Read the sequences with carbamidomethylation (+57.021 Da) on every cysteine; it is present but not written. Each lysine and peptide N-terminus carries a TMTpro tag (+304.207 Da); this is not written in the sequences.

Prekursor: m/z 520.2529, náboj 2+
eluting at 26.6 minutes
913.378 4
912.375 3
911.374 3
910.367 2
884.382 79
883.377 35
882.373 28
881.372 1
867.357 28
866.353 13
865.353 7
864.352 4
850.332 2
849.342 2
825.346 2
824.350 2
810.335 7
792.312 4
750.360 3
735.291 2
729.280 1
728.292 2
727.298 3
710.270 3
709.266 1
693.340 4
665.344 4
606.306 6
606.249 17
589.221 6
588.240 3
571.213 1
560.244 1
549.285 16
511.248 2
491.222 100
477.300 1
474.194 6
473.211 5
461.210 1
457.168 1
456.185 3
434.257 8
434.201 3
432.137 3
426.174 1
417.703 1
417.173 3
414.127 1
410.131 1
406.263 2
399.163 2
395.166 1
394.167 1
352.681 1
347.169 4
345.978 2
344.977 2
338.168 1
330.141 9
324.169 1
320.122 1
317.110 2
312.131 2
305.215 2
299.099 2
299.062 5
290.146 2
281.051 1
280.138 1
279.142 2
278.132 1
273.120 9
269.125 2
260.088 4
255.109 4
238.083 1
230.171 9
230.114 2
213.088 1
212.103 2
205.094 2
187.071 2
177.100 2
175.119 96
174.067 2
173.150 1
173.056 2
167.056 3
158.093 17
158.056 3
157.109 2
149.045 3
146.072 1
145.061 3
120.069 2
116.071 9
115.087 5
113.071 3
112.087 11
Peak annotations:
- y1 +R, 175.119
- y2 +D, 290.146
- y3 +G, 347.169
- y4 +S, 434.201
- y5 +G, 491.222
- y6 +D, 606.249
- b1 +E, 434.257
- b2 +D, 549.285
- b3 +G, 606.306
- b4 +S, 693.340
- b5 +G, 750.360
- y1-H2O, 157.109
- y1-NH3, 158.093
- y2-NH3, 273.120
- y3-NH3, 330.141
- y4-NH3, 417.173
- y5-H2O, 473.211
- y5-NH3, 474.194
- y6-H2O, 588.240
- y6-NH3, 589.221
- a1, 406.263
- a4, 665.344
- precursor-H2O^2, 511.248
- int GS, 145.061
- int DG, 173.056
- int DGS, 260.088
- int DGSG, 317.110
- Imm-R-NH3, 112.087
- tag ion, 305.215
Candidate peptides:
- EDGSGDR, 99%
Modifications: only the fixed ones | Elemental formula: C34[13C]7H67N11[15N]2O18 | Matched intensity: 51% | Backbone bonds with an ion: 6 of 6 | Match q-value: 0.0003 | From protein: X-ray repair cross-complementing protein 5 (XRCC5, P13010) | Location: 172-178 | Protein's organism: Homo sapiens | Precursor neutral mass: 1038.491 Da

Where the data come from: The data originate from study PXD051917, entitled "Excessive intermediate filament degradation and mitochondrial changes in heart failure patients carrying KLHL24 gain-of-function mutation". Species of origin: Homo sapiens. Proteolysis was carried out with trypsin. MS instrument: Orbitrap Exploris 480 | fragmentation: HCD.